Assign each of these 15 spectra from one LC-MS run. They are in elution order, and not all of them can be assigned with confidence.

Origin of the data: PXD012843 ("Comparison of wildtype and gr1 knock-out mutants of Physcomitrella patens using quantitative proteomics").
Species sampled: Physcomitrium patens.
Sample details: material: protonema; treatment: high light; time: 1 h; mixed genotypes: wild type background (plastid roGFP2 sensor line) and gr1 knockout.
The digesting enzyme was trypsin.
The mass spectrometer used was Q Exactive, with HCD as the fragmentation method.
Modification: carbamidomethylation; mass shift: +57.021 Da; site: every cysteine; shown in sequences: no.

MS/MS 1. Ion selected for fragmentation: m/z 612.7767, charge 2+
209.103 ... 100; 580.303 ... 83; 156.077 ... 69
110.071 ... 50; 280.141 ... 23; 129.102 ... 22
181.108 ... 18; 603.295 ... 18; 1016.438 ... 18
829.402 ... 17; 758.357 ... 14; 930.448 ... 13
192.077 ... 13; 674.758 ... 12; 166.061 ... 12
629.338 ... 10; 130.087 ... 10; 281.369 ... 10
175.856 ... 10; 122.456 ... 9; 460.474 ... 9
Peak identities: {"209.103": "b2+", "156.077": "y1+", "110.071": "imm. H", "280.141": "b3+", "181.108": "a2+", "1016.438": "y9+"}
Possible sequences:
1. AHATNNEMTVH [0.75]

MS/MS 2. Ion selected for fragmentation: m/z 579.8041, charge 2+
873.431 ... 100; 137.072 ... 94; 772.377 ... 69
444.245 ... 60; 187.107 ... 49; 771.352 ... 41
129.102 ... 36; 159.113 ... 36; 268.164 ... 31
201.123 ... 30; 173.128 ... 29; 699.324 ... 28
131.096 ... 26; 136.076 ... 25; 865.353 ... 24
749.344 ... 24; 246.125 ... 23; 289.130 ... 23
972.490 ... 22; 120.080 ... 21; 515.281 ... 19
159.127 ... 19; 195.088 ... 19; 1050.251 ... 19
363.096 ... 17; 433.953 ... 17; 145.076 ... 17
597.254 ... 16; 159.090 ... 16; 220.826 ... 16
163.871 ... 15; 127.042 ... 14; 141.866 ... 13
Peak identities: {"873.431": "y9+", "772.377": "y8+", "444.245": "b5+", "187.107": "b2+", "129.102": "y1-H2O+", "159.113": "a2+", "268.164": "b3-H2O+", "201.123": "y2-NH3+", "972.490": "y10+", "515.281": "b6+"}
Possible sequences:
1. VSVTGAEAPEAK [0.90]
Error: +0.7 ppm

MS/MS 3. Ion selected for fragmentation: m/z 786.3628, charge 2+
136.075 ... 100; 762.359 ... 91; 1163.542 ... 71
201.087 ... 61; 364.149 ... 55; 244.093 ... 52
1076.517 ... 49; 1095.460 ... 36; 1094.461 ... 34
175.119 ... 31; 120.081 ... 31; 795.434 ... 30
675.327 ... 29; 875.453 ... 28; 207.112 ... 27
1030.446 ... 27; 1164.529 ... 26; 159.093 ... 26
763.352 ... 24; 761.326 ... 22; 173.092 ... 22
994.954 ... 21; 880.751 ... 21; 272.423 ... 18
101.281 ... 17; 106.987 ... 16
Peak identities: {"762.359": "y6+", "1163.542": "y10+", "244.093": "b3-H2O+", "1076.517": "y9+", "175.119": "y1+", "120.081": "imm. F", "675.327": "y5+", "875.453": "y7+"}
Possible sequences:
1. SSSFSNSISEEEIR [0.90]
Error: -0.0 ppm
Specificity: one end was not made by the enzyme

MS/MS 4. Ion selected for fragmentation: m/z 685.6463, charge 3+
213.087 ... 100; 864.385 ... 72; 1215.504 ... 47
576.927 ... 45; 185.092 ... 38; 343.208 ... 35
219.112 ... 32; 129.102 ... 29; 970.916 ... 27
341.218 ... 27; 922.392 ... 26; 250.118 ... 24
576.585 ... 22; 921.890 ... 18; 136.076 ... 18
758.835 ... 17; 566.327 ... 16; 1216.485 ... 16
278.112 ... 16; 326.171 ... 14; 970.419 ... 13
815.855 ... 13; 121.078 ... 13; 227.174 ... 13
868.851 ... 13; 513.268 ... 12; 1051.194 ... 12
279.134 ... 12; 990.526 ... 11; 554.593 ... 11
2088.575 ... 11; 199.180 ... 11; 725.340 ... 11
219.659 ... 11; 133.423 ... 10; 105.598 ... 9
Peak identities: {"864.385": "y15++", "1215.504": "y10+", "343.208": "y3+", "970.916": "y17++ 13C", "922.392": "y16++ 13C", "576.585": "y15+++", "921.890": "y16++", "326.171": "b3+", "970.419": "y17++", "815.855": "y14++", "513.268": "internal PDATK"}
Possible sequences:
1. IPDPDATKPDDWDEDAPR picked at isotope +2 [0.90]

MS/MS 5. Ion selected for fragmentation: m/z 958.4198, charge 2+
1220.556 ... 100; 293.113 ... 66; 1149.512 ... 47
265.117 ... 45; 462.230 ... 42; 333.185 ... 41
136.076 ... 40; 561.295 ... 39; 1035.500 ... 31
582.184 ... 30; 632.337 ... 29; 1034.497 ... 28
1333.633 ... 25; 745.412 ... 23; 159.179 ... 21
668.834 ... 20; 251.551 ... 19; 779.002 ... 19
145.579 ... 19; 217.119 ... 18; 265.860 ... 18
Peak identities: {"1220.556": "y11+", "293.113": "b2+", "1149.512": "y10+", "265.117": "a2+", "462.230": "y4+", "333.185": "y3+", "136.076": "imm. Y", "561.295": "y5+", "1035.500": "y9+ 13C", "582.184": "b4+", "632.337": "y6+", "1034.497": "y9+", "1333.633": "y12+", "745.412": "y7+"}
Possible sequences:
1. YEECIADCELAVETGR picked at isotope +1 [0.99]

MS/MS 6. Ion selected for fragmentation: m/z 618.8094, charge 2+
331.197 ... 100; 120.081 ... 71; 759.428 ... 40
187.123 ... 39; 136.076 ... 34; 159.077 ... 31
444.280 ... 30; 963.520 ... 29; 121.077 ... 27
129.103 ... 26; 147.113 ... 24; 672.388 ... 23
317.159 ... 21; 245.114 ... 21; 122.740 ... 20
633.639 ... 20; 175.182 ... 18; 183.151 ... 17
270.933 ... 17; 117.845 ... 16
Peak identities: {"331.197": "y3+", "120.081": "imm. F", "759.428": "y7+", "159.077": "b2+", "444.280": "y4+", "963.520": "y9+", "129.103": "y1-H2O+", "147.113": "y1+", "672.388": "y6+"}
Possible sequences:
1. TGDGFSLDIPSK [0.99]
Error: +0.7 ppm
Specificity: one end was not made by the enzyme

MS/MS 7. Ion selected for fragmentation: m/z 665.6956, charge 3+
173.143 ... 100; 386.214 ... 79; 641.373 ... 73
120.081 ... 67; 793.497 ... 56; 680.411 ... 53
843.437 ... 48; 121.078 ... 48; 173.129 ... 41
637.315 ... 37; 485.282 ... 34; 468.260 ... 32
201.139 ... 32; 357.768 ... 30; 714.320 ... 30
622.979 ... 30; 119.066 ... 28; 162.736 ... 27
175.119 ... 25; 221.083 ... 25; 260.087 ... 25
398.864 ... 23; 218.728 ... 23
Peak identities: {"386.214": "y3+", "641.373": "y6+", "793.497": "b7+", "680.411": "b6+", "843.437": "y8+", "485.282": "y4+", "468.260": "b4+", "175.119": "y1+", "260.087": "internal SDG"}
Possible sequences:
1. RPDVIVIATDASDGVVPNR picked at isotope +1 [0.90]

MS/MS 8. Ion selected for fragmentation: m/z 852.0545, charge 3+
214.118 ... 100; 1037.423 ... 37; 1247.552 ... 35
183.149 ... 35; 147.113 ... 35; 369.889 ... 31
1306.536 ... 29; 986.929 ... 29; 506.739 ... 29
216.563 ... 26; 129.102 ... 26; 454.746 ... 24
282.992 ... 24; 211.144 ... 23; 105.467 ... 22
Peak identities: {"214.118": "b2+", "1037.423": "y9+", "1247.552": "y11+", "183.149": "internal PI-CO", "147.113": "y1+", "129.102": "y1-H2O+", "211.144": "internal PI"}
Possible sequences:
1. VNVDYDTHSFGAPIMNCDEAVAK picked at isotope +1 [0.60]

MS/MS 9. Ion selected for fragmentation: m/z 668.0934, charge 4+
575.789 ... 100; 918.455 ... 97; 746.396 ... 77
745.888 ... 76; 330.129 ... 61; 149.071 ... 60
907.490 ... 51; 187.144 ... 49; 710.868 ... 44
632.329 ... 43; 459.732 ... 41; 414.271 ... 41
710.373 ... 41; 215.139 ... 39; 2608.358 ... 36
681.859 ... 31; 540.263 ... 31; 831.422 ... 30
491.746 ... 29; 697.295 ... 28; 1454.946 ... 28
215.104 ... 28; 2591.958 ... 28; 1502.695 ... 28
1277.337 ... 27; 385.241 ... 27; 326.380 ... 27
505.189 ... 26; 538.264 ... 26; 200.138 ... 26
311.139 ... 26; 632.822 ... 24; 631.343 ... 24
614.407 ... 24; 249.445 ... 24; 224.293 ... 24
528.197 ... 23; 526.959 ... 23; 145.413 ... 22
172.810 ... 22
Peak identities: {"575.789": "b11++", "918.455": "y8+", "746.396": "b15++ 13C", "745.888": "b15++", "187.144": "a2+", "632.329": "b12++", "459.732": "y8++", "414.271": "y4+", "710.373": "b14++", "215.139": "b2+", "681.859": "b13++", "540.263": "b10++", "385.241": "b4+", "505.189": "internal PEYD", "200.138": "y2-H2O+"}
Possible sequences:
1. TLVAYHEAGHALVGALM[Oxidation]PEYDPVAK picked at isotope +1 [0.90]

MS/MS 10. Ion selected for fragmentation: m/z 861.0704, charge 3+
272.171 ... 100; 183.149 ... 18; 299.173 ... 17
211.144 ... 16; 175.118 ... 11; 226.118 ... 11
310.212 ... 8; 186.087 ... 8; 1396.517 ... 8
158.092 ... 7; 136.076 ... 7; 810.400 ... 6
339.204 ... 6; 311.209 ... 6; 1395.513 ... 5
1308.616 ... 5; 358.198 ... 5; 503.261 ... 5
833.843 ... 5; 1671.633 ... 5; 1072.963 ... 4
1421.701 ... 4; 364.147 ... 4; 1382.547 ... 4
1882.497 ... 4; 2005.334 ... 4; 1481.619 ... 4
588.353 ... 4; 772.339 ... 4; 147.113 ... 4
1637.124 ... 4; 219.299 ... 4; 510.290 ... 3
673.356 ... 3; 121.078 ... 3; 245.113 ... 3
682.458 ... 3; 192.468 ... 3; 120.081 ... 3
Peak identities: {"272.171": "y2+", "183.149": "internal PI-CO", "299.173": "internal LGGA", "211.144": "internal PI", "175.118": "y1+", "226.118": "b3+", "310.212": "internal PIV", "186.087": "internal GGA", "158.092": "y1-NH3+", "136.076": "imm. Y", "339.204": "b4+", "311.209": "a4+", "833.843": "y15++", "364.147": "internal AEY", "1382.547": "y11+", "1481.619": "y12+", "772.339": "y6+", "510.290": "internal PIVAE", "673.356": "internal PIVAEY"}
Possible sequences:
1. GAPIVAEYLGGAVTCDAYHM[Oxidation]TDPR picked at isotope +1 [0.90]

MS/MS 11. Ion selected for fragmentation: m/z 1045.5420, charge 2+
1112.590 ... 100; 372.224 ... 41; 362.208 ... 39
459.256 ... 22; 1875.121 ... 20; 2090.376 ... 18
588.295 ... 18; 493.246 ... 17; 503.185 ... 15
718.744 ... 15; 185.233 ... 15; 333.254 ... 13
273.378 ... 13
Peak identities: {"1112.590": "y11+", "372.224": "y4+", "362.208": "b3+", "459.256": "y5+", "588.295": "y6+", "493.246": "b4+"}
Possible sequences:
1. IFTMIDQQPTINVESPGAK picked at isotope +1 [0.90]

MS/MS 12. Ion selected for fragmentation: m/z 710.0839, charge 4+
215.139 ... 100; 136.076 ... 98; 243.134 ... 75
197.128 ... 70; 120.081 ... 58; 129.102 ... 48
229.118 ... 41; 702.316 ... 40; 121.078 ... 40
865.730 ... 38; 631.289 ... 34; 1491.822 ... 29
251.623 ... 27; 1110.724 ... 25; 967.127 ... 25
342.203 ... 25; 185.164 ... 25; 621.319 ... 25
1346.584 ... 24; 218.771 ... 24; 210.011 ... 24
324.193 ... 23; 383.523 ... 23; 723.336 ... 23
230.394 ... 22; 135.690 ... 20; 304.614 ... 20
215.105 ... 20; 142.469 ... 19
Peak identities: {"215.139": "a2+", "136.076": "imm. Y", "243.134": "b2+", "120.081": "imm. F", "129.102": "y1-H2O+", "229.118": "internal VE", "702.316": "y6+", "631.289": "y5+", "251.623": "y4++", "342.203": "b3+", "324.193": "b3-H2O+"}
Possible sequences:
1. ELVELYAKDEDKFFEDYAESHMK picked at isotope +1 [0.60]

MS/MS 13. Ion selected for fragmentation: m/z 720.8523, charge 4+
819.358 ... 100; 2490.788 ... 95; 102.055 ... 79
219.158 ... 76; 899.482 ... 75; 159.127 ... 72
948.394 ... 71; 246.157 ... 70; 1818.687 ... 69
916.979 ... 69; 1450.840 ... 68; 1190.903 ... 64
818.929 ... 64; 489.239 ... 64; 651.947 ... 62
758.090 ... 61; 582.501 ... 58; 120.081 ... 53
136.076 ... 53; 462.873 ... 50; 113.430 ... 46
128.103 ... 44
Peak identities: {"819.358": "y7+", "102.055": "imm. E", "948.394": "y8+", "246.157": "y2+", "916.979": "b17++", "489.239": "y4+"}
Possible sequences:
1. DKDLPAGGLLVWHIDDSVEDNTNEAR picked at isotope +1 [0.60]

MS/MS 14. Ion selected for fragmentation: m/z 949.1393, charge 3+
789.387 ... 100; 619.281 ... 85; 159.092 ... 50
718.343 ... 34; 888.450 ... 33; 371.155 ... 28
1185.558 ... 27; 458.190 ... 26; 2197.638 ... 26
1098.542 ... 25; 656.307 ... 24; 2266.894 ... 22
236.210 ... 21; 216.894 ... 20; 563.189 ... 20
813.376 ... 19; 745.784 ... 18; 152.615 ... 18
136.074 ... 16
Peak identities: {"789.387": "y8+", "619.281": "y6+", "159.092": "imm. W", "718.343": "y7+", "888.450": "y9+", "371.155": "internal PSGE", "1185.558": "y11-H2O+", "656.307": "internal PSGEWV", "136.074": "imm. Y"}
Possible sequences:
1. LTPPGITDYSPAVSPSGEWVAVGSNEGR picked at isotope +2 [0.60]

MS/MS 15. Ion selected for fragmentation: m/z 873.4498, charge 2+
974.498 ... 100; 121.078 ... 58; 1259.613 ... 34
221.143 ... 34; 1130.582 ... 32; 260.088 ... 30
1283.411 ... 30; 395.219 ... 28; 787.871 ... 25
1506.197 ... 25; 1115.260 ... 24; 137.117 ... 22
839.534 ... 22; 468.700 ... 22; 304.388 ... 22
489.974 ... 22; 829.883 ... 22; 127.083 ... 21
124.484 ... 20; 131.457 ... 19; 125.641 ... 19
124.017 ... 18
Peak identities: {"974.498": "y8+", "1259.613": "y11+", "1130.582": "y10+", "260.088": "b3+"}
Possible sequences:
1. GDSLIEGVPETLDMLR picked at isotope +1 [0.90]